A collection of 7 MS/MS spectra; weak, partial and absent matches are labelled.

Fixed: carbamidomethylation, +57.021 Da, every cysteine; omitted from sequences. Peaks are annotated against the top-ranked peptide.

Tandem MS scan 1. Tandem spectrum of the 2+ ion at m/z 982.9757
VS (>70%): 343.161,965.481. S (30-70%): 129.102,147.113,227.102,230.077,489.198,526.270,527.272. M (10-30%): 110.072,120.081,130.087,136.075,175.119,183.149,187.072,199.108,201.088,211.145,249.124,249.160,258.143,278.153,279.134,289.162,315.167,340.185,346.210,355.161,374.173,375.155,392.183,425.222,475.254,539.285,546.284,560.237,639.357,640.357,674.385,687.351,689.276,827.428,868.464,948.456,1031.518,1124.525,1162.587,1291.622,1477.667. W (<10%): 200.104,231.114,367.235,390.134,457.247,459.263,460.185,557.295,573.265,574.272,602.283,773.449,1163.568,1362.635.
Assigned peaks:
147.11,y1 +K
346.21,y3 +AQ
475.25,y4 +E
546.28,y5 +A
674.39,y6 +K
773.45,y7 +V
1031.52,y9 +EE
1162.59,y10 +M
1291.62,y11 +E
1362.64,y12 +A
1477.67,y13 +D
211.15,b2 +LP
340.19,b3 +E
602.28,b5 +FD
129.10,y1-H2O
130.09,y1-NH3
258.14,y2-NH3
457.25,y4-H2O
183.15,a2
374.17,int(PEF)
390.13,int(EME)
489.20,int(PEFD)
560.24,int(PEFDA)
689.28,int(PEFDAE)
120.08,imm F
Ranking:
* LPEFDAEMEEVKAEAQK via the M+1 peak (prob. 0.99)

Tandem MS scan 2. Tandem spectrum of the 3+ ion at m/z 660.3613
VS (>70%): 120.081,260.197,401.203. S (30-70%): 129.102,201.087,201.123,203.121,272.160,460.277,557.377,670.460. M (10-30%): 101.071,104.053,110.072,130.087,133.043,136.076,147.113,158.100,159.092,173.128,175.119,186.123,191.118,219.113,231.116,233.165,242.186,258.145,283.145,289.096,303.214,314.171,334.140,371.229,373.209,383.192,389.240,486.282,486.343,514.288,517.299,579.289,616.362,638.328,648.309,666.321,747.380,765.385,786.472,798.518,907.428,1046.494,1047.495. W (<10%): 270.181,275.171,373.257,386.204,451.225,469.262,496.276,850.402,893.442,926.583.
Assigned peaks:
373.26,y3 +ALR[+14.0157]
486.34,y4 +L
557.38,y5 +A
670.46,y6 +L
798.52,y7 +Q
926.58,y8 +Q
314.17,b3 +VDV
451.23,b4 +H
579.29,b5 +Q
666.32,b6 +S
765.39,b7 +V
383.19,b7++
893.44,b8 +Q
648.31,b6-H2O
747.38,b7-H2O
638.33,a6
101.07,imm Q
110.07,imm H
133.04,imm C(cam)
Ranking:
* VDVHQSVQCQQLALALR[+14.0157] (prob. 0.40)
* none of these (prob. 0.60)

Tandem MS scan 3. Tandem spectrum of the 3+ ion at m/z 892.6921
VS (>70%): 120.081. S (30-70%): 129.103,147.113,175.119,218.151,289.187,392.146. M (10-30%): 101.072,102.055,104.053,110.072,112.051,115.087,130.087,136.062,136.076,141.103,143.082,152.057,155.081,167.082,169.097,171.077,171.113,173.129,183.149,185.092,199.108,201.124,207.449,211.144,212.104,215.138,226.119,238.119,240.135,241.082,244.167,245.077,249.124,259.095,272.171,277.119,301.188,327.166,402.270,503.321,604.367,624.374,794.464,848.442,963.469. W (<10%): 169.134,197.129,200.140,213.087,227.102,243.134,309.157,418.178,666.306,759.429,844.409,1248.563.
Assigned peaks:
147.11,y1 +K
218.15,y2 +A
289.19,y3 +A
402.27,y4 +L
503.32,y5 +T
604.37,y6 +T
848.44,y8 +DE
963.47,y9 +D
277.12,b2 +FE
392.15,b3 +D
129.10,y1-H2O
130.09,y1-NH3
200.14,y2-H2O
201.12,y2-NH3
1248.56,y12-H3PO4
249.12,a2
102.06,imm E
104.05,imm M
120.08,imm F
Ranking:
* FEDMGFSGSIEEDS[+79.9663]TDDETTLAAK via the M+1 peak (prob. 0.55)
* FEDMGFSGSIEEDST[+79.9663]DDETTLAAK via the M+1 peak (prob. 0.15)
* FEDMGFSGS[+79.9663]IEEDSTDDETTLAAK via the M+1 peak (prob. 0.10)
* FEDMGFS[+79.9663]GSIEEDSTDDETTLAAK via the M+1 peak (prob. 0.10)

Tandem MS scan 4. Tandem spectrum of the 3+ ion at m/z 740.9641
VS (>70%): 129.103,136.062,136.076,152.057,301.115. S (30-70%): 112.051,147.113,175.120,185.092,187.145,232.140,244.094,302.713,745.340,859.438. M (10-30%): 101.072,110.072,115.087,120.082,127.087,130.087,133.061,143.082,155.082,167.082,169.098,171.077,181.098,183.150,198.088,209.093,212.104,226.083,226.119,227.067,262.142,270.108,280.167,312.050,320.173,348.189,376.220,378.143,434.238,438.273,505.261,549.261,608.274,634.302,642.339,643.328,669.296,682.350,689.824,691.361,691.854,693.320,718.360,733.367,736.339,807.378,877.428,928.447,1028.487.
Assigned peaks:
147.11,y1 +K
348.19,y3 +SN
608.27,y5 +EM
129.10,y1-H2O
130.09,y1-NH3
320.17,b3-H3PO4
301.12,b5-H2O++
736.34,b7-H3PO4
807.38,b8-H3PO4
101.07,imm Q
110.07,imm H
Ranking:
* S[+79.9663]LHSNSQAGTTTTMDEMSNK via the M+1 peak (prob. 0.35)
* none of these (prob. 0.65)

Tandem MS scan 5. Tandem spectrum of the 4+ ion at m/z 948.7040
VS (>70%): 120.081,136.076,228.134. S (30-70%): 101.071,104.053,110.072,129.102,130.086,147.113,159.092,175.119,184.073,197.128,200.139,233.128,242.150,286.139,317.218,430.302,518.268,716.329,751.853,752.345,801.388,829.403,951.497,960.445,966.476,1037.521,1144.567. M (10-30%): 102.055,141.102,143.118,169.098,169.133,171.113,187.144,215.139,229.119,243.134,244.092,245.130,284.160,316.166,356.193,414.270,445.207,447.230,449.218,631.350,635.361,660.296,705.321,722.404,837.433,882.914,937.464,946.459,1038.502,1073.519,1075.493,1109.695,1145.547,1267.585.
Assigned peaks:
147.11,y1 +K
317.22,y3 +GL
430.30,y4 +L
722.40,y6 +YE
837.43,y7 +D
966.48,y8 +E
1037.52,y9 +A
1145.55,y20++
716.33,b7
829.40,b8 +I
960.45,b9 +M
1073.52,b10 +L
1144.57,b11 +A
129.10,y1-H2O
130.09,y1-NH3
120.08,b2-H2O++
316.17,int(MLA)
445.21,int(PAFE)
660.30,int(PAFESQ)
705.32,int(PYPAFE)
101.07,imm Q
102.06,imm E
104.05,imm M
136.08,imm Y
Ranking:
* KQGDGETIMLAPYPAFESQLEFATEAEDYELGLK via the M+1 peak (prob. 0.80)
* KQGDGETIMLAPYPAFESQ[+0.9840]LEFATEAEDYELGLK (prob. 0.05)

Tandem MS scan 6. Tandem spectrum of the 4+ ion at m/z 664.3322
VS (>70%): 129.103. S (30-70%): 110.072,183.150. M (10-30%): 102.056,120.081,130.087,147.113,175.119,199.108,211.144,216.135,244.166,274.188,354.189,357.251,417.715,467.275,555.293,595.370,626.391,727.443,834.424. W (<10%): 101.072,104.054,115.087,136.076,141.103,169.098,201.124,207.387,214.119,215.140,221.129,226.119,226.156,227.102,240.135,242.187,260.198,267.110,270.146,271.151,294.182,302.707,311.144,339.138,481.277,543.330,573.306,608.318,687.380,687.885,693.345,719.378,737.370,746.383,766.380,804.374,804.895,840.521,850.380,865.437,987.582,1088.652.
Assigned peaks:
147.11,y1 +K
737.37,y7
834.42,y8 +P
417.72,y8++
242.19,b2 +KL
804.37,b14++
129.10,y1-H2O
130.09,y1-NH3
201.12,y2-NH3
102.06,imm E
110.07,imm H
136.08,imm Y
Ranking:
* KLTDY[+79.9663]KSSPHVEAAVIPETTSTAK via the M+1 peak (prob. 0.55)
* KLTDYKSS[+79.9663]PHVEAAVIPETTSTAK via the M+1 peak (prob. 0.20)
* KLTDYKS[+79.9663]SPHVEAAVIPETTSTAK via the M+1 peak (prob. 0.05)
* none of these (prob. 0.20)

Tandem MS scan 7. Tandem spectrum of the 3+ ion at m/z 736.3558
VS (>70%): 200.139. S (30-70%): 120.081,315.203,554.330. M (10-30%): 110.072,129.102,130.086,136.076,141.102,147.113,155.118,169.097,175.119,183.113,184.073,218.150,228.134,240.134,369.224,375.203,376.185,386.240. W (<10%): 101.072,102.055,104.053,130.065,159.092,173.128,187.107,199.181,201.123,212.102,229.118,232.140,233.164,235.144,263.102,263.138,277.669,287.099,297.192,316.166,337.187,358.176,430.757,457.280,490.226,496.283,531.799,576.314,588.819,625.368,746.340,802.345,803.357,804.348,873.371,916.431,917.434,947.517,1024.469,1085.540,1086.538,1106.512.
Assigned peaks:
147.11,y1 +K
218.15,y2 +A
315.20,y3 +P
386.24,y4 +A
457.28,y5 +A
554.33,y6 +P
277.67,y6++
625.37,y7 +A
1106.51,y11
746.34,y15++
228.13,b2 +NL
375.20,b3 +F
490.23,b4 +D
129.10,y1-H2O
130.09,y1-NH3
201.12,y2-NH3
297.19,y3-H2O
358.18,b3-NH3
200.14,a2
141.10,int(AP-CO)
169.10,int(AP)
229.12,int(DL)
240.13,int(APA)
263.10,int(FD)
287.10,int(GND)
337.19,int(PAAP)
376.19,int(LFD)
102.06,imm E
120.08,imm F
Ranking:
* NLFDLLGNDVEDNTAPAAPAK and a sodium ion in place of a proton (+21.982 Da), position not fixed by the fragments (prob. 0.90)

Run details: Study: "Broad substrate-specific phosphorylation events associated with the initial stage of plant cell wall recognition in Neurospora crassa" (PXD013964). The sample was sourced from Neurospora crassa. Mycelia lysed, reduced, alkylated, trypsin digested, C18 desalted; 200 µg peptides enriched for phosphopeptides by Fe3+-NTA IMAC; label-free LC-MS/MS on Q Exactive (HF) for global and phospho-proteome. The digesting enzyme was trypsin.